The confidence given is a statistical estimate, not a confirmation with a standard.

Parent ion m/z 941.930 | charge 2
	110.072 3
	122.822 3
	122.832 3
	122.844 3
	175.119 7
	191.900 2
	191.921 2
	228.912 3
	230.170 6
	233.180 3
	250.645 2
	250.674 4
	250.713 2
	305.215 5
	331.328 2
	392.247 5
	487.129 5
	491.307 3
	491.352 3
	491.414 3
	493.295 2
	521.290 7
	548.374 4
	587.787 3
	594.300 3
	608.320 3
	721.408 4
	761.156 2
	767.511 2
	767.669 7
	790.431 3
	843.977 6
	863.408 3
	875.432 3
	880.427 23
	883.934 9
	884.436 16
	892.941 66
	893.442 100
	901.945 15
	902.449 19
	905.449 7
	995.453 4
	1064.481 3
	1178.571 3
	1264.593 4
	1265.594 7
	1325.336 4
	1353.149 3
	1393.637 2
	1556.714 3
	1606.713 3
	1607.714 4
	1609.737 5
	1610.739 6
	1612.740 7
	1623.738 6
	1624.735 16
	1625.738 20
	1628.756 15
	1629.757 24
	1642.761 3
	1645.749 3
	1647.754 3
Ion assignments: 175.119 is y1, 594.300 is y5, 880.427 is y8, 995.453 is y9, 392.247 is b1, 521.290 is b2, 608.320 is b3, 721.408 is b4, 863.408 is y8-NH3, 1064.481 is y10-H3PO4, 1264.593 is y12-H3PO4, 1393.637 is y13-H3PO4, 790.431 is b5-H3PO4, 905.449 is b6-H3PO4, 493.295 is a2, 892.941 is prec-H3PO4++, 305.215 is whole tag, 893.442 is prec-H3PO4++ isotope
Hits:
1. [TMTpro]-SESLS[Phospho]DNATAFSNR (prob. 0.99)
PTMs: a TMTpro tag on the N-terminus and phosphorylation on S5
Formula: C68[13C]7H121N20[15N]2O32P
Calculated mass: 1881.8430 Da
Matched intensity: 48%
Taxon: Mus musculus
Measured neutral mass: 1881.845 Da

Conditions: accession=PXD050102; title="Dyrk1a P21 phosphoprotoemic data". Species of origin: Mus musculus. The protease here was trypsin. The instrument in this experiment was Orbitrap Fusion; ions were fragmented by HCD.